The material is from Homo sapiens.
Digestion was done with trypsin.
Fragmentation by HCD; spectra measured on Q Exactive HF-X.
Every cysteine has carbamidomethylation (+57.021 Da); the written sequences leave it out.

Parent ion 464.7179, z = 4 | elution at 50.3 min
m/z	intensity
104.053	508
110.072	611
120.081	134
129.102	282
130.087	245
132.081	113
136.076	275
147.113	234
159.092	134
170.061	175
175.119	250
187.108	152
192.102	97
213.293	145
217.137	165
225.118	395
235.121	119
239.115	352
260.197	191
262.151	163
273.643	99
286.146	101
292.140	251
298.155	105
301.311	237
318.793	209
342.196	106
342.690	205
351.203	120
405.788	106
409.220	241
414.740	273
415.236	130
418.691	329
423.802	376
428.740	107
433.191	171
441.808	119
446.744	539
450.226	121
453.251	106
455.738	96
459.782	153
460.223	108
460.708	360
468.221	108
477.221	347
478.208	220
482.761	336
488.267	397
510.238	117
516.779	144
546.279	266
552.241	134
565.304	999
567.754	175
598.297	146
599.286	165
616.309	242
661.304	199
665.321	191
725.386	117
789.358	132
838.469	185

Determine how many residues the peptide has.
Residues: 15.

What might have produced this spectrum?
* [-17.0265]-QQTHMLDVMQDHFSR: 0.90

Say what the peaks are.
- 104.053: imm(M)
- 110.072: imm(H)
- 120.081: imm(F)
- 175.119: y1
- 262.151: y2
- 273.643: y4(2+)
- 409.220: y3
- 460.708: y7(2+)
- 478.208: b4
- 510.238: y8(2+)
- 546.279: y4
- 567.754: y9(2+)
- 661.304: y5
- 789.358: y6